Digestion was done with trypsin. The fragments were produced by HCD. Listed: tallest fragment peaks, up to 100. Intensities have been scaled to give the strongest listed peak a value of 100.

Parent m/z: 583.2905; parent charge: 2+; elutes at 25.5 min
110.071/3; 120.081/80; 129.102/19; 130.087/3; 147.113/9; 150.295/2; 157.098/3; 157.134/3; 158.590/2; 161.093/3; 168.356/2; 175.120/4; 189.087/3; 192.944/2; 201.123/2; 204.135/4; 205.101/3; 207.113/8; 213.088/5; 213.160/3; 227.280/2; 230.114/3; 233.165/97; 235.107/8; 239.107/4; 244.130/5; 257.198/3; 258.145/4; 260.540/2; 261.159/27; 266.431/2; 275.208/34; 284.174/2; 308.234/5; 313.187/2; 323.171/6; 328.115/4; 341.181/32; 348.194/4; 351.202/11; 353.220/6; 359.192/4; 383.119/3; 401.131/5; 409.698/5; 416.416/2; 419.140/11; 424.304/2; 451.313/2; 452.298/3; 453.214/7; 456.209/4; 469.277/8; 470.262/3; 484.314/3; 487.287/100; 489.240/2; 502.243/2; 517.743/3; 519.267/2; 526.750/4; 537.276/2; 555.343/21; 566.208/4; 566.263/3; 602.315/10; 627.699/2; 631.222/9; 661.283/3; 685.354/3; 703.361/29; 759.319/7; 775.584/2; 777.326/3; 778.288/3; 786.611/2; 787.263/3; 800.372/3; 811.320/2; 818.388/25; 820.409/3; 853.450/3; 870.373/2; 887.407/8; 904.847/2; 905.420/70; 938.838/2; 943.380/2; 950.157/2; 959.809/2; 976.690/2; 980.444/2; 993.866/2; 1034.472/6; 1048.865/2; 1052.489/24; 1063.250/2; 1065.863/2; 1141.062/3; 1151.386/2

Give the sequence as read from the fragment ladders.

The precursor m/z of 583.2905 at charge 2+ translates to a neutral mass of 1164.566 Da.

The y-ion series, read from the C-terminus, with a start of 19.018 (water plus a proton):
y1 147.113: +128.095 = K
y2 275.208: +128.095 = K
y4 487.287: +212.079 = a gap that fits D + P (order open)
y5 602.315: +115.028 = D
y6 703.361: +101.046 = T
y7 818.388: +115.027 = maybe D
y8 905.420: +87.032 = S
y9 1052.489: +147.069 = F
End of the y ladder to MH+: 113.08 = L/I

The b-ion series, read from the N-terminus, with a start of 1.007 (one proton):
b2 261.159: +260.152 = a gap that fits F + L/I (order open)
b3 348.194: +87.035 = S

Result: LFS[115.027]TD[212.079]KK, incomplete where a mass is shown. L = Leu or Ile.

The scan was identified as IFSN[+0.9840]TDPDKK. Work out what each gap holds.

N[+0.9840] weighs 115.027, for the gap of 115.027.
PD weighs 212.080, for the gap of 212.079.
Total: 1164.566 Da calculated, 1164.566 Da from the precursor.

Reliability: secure
Interpreted peaks: 120.08 -> F immonium | 129.10 -> y1-H2O | 130.09 -> y1-NH3 | 147.11 -> y1 | 207.11 -> internal FS-CO | 213.09 -> internal DP | 233.17 -> a2 | 235.11 -> internal FS | 244.13 -> internal DK | 257.20 -> y2-H2O | 261.16 -> b2 | 275.21 -> y2 | 328.12 -> internal DPD | 341.18 -> internal PDK | 348.19 -> b3 | 409.70 -> y7^2 | 419.14 -> internal SN[+0.9840]TD | 453.21 -> y8^2 | 456.21 -> internal DPDK | 469.28 -> y4-H2O | 470.26 -> y4-NH3 | 487.29 -> y4 | 517.74 -> y9-H2O^2 | 526.75 -> y9^2 | 602.32 -> y5 | 661.28 -> b6-H2O | 685.35 -> y6-H2O | 703.36 -> y6 | 759.32 -> b7-NH3 | 800.37 -> y7-H2O | 818.39 -> y7 | 887.41 -> y8-H2O | 905.42 -> y8 | 1034.47 -> y9-H2O | 1052.49 -> y9